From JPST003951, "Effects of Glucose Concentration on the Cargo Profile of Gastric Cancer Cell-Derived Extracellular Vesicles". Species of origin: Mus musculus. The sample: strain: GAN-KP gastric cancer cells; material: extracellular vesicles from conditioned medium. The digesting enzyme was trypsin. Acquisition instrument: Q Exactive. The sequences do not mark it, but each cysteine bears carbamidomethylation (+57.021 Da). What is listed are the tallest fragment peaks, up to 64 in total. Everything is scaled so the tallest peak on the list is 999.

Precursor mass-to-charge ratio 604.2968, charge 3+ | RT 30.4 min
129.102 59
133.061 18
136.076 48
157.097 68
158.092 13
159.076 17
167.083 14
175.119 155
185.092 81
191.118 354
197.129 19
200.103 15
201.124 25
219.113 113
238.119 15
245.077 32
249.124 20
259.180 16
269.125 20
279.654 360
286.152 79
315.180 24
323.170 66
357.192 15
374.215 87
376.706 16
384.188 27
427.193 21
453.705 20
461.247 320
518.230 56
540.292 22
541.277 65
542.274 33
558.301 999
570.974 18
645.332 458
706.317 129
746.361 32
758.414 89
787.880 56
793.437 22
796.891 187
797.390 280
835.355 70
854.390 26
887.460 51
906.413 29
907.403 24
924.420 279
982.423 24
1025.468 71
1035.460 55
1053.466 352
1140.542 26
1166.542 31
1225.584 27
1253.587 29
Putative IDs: {"AFTGREFDELSPSAQR": 0.99}
Elemental formula: C78H119N23O27
Calculated mass: 1809.8646 Da
Error: +2.2 ppm
Intensity explained: 90%
Backbone bonds with an ion: 9 of 15
From protein: Sarcoplasmic/endoplasmic reticulum calcium ATPase 2 (Atp2a2, O55143)
Location: 651-666
Observed mass: 1809.869 Da
Interpreted peaks:
129.102 59 unassigned
133.061 18 unassigned
136.076 48 unassigned
157.097 68 internal SP-CO
158.092 13 y1-NH3
159.076 17 internal TG
167.083 14 internal SP-H2O
175.119 155 y1
185.092 81 internal SP
191.118 354 a2
197.129 19 unassigned
200.103 15 internal AQ
201.124 25 internal LS
219.113 113 b2
238.119 15 unassigned
245.077 32 internal DE
249.124 20 internal FT
259.180 16 unassigned
269.125 20 unassigned
279.654 360 y5^2+
286.152 79 y2-NH3
315.180 24 internal TGR
323.170 66 y6^2+
357.192 15 y3-NH3
374.215 87 y3
376.706 16 unassigned
384.188 27 internal PSAQ
427.193 21 unassigned
453.705 20 b8-H2O^2+
461.247 320 y4
518.230 56 b9-H2O^2+
540.292 22 y5-H2O
541.277 65 y5-NH3
542.274 33 unassigned
558.301 999 y5
570.974 18 unassigned
645.332 458 y6
706.317 129 unassigned
746.361 32 y13^2+
758.414 89 y7
787.880 56 y14-H2O^2+
793.437 22 unassigned
796.891 187 y14^2+
797.390 280 y14^2+ 13C
835.355 70 unassigned
854.390 26 unassigned
887.460 51 y8
906.413 29 b8-H2O
907.403 24 b8-NH3
924.420 279 b8
982.423 24 unassigned
1025.468 71 a9
1035.460 55 b9-H2O
1053.466 352 b9
1140.542 26 unassigned
1166.542 31 b10
1225.584 27 a11
1253.587 29 b11